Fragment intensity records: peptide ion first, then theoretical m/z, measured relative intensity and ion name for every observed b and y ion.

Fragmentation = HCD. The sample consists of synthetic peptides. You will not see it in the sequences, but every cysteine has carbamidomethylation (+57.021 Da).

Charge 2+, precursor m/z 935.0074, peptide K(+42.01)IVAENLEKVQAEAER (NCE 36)
(175.119;42) [y1] (284.197;100) [b2] (375.199;27) [y3] (383.265;39) [b3] (454.302;8) [b4] (504.241;7) [y4]
(575.278;16) [y5] (697.388;4) [b6] (703.337;43) [y6] (743.878;17) [y13++] (802.405;57) [y7] (849.955;5) [y15++]
(930.500;65) [y8] (1059.543;57) [y9] (1172.627;34) [y10] (1286.670;57) [y11] (1415.713;45) [y12] (1486.750;70) [y13]
(1585.818;62) [y14]

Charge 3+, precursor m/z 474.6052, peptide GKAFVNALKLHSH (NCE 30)
(156.077;10) [y1] (186.124;100) [b2] (243.109;7) [y2] (257.161;27) [b3] (380.168;2) [y3] (404.229;8) [b4]
(460.259;3) [y8++] (465.282;5) [b9++] (493.252;3) [y4] (509.793;5) [y9++] (583.327;7) [y10++] (617.341;5) [b6]
(618.846;17) [y11++] (621.347;5) [y5] (688.378;13) [b7] (734.431;2) [y6] (801.462;7) [b8] (805.468;2) [y7]
(919.511;3) [y8]

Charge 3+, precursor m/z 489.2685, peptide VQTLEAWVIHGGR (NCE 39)
(175.119;18) [y1] (213.614;20) [y4++] (228.134;30) [b2] (232.140;4) [y2] (270.156;8) [y5++] (289.162;50) [y3]
(319.690;6) [y6++] (329.182;6) [b3] (412.730;10) [y7++] (426.221;90) [y4] (448.248;6) [y8++] (512.770;2) [y9++]
(539.305;100) [y5] (571.309;1) [b5] (638.373;77) [y6] (824.453;56) [y7] (895.490;47) [y8] (1024.532;45) [y9]
(1137.616;5) [y10]

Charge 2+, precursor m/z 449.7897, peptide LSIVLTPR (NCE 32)
(175.119;7) [y1] (201.123;27) [b2] (272.172;13) [y2] (314.207;8) [b3] (373.219;22) [y3] (413.276;3) [b4]
(486.303;87) [y4] (585.372;100) [y5] (698.456;41) [y6] (785.488;41) [y7]

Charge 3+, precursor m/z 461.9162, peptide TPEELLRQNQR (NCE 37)
(175.119;11) [y1] (199.108;17) [b2] (303.178;2) [y2] (328.150;1) [b3] (351.194;3) [y5++] (407.736;6) [y6++]
(417.220;4) [y3] (464.278;21) [y7++] (528.799;50) [y8++] (545.279;11) [y4] (593.320;100) [y9++] (641.847;30) [y10++]

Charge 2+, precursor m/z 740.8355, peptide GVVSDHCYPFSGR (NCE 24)
(157.097;15) [b2] (175.119;9) [y1] (232.140;5) [y2] (256.166;18) [b3] (319.172;8) [y3] (466.241;6) [y4]
(512.227;47) [y8++] (563.294;67) [y5] (569.740;18) [y9++] (595.283;32) [b6] (613.256;94) [y10++] (662.791;100) [y11++]
(712.325;6) [y12++] (726.357;39) [y6] (755.314;24) [b7] (886.388;58) [y7] (918.377;44) [b8] (1023.447;33) [y8]
(1138.474;23) [y9] (1162.499;9) [b10] (1225.505;36) [y10] (1306.552;5) [b12] (1324.574;9) [y11]

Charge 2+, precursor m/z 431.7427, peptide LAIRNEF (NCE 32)
(166.086;18) [y1] (185.128;18) [b2] (454.314;4) [b4] (565.273;23) [y4] (568.357;6) [b5] (678.357;91) [y5]
(697.399;11) [b6] (749.394;100) [y6]

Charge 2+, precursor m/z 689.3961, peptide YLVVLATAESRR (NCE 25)
(175.119;100) [y1] (277.155;87) [b2] (376.223;73) [b3] (395.712;20) [y7++] (418.252;47) [y3] (475.292;27) [b4]
(501.788;40) [y9++] (551.322;87) [y10++] (659.413;27) [b6] (790.417;47) [y7] (903.501;33) [y8] (1002.569;27) [y9]
(1203.673;27) [b11]

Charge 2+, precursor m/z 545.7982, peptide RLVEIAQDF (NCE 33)
(166.086;64) [y1] (270.192;3) [b2] (281.113;45) [y2] (306.197;1) [b5++] (341.716;5) [b6++] (369.261;11) [b3]
(409.172;4) [y3] (463.259;2) [b8++] (480.209;2) [y4] (498.303;85) [b4] (611.388;100) [b5] (682.425;82) [b6]
(810.483;64) [b7] (925.510;61) [b8]

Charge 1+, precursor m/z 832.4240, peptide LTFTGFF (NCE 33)
(166.086;43) [y1] (215.139;84) [b2] (313.155;100) [y2] (362.207;18) [b3] (370.176;16) [y3] (463.255;27) [b4]
(471.224;34) [y4] (520.277;38) [b5] (618.292;9) [y5] (667.345;14) [b6]